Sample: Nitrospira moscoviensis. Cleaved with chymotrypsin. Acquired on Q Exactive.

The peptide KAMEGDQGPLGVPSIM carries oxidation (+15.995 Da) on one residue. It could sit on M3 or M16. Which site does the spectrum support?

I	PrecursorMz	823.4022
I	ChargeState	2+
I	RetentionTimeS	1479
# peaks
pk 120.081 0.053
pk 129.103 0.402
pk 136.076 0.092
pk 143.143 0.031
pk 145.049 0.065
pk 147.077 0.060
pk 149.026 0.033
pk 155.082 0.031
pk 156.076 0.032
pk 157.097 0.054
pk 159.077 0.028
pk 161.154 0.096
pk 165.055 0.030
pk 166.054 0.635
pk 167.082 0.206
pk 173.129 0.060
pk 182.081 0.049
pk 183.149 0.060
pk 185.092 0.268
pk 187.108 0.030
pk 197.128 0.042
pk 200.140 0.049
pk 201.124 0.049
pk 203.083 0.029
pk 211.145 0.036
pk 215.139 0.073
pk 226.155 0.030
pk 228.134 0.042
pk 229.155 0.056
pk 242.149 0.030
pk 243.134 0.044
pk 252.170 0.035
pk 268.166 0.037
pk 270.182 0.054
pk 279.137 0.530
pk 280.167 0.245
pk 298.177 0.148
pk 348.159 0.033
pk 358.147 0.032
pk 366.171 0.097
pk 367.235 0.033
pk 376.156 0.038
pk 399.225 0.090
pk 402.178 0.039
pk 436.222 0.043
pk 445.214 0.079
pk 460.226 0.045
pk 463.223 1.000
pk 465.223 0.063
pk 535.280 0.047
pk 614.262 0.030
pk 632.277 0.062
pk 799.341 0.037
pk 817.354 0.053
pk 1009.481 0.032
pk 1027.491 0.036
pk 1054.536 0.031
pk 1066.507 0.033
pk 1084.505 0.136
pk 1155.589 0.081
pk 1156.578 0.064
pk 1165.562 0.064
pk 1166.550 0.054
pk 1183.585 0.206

M16, not M3, is consistent with y1 at 166.054, y2 at 279.137 and y4 at 463.223. Modification site M16, peptide KAMEGDQGPLGVPSIM(ox).

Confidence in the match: confident, 99%
Ions assigned:
166.054 y1
279.137 y2
366.171 y3
463.223 y4
200.140 b2
460.226 b4
632.277 b6
817.354 b8
1027.491 b10
1084.505 b11
1183.585 b12
215.139 y2-CH4SO
348.159 y3-H2O
399.225 y4-CH4SO
445.214 y4-H2O
614.262 b6-H2O
799.341 b8-H2O
1009.481 b10-H2O
1066.507 b11-H2O
1165.562 b12-H2O
1166.550 b12-NH3
1155.589 a12
129.103 internal-GV-CO
155.082 internal-GP
157.097 internal-GV
167.082 internal-PS-H2O
173.129 internal-SI-CO
183.149 internal-PL-CO
185.092 internal-PS
197.128 internal-VP
201.124 internal-SI
211.145 internal-PL
268.166 internal-GPL
270.182 internal-LGV
280.167 internal-PSI-H2O
298.177 internal-PSI
367.235 internal-PLGV